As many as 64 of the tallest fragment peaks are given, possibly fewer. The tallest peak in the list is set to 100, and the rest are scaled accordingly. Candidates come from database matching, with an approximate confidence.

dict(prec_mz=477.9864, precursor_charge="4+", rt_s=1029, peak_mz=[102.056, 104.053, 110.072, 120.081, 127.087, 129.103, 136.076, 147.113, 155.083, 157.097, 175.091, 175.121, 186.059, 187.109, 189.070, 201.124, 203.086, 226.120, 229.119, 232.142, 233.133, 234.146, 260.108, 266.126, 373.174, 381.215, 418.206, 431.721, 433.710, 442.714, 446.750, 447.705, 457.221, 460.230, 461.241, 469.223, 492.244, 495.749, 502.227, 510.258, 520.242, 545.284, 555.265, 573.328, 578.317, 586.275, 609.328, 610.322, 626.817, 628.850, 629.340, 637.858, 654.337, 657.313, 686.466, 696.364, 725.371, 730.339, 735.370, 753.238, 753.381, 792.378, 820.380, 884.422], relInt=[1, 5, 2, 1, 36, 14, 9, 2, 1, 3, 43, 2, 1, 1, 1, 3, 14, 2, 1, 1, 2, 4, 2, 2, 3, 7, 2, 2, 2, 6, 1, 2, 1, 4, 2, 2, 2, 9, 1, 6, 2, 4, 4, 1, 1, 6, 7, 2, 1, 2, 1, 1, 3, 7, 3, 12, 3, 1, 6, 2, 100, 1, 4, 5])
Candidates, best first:
1. RAGWDAYVAGHAVHGEGR: 99%
Chemical formula: C83H121N29O24 | Calculated monoisotopic mass: 1907.9139 Da | Error: +1.3 ppm | Bond coverage: 12 of 17 | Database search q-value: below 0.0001 | Observed mass: 1907.916 Da | Order not shown by the fragments: R1-D5, G15-E16
Interpreted peaks: 102.056 immonium E, 110.072 immonium H, 136.076 immonium Y, 175.121 y1, 232.142 y2, 418.206 y4, 431.721 y8(2+), 460.230 b8(2+), 495.749 b9(2+), 545.284 y11(2+), 555.265 y5, 586.275 b5, 626.817 y12(2+), 654.337 y6, 657.313 b6, 725.371 y7, 820.380 b7

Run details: The study's record names Nitratidesulfovibrio vulgaris str. Hildenborough and Methanococcus maripaludis S2. Sample details: material: whole cells; medium: CCMA medium, anaerobic, 37 °C; time: stationary phase. For digestion, trypsin was used. MS/MS on Orbitrap Exploris 480, fragmentation by HCD.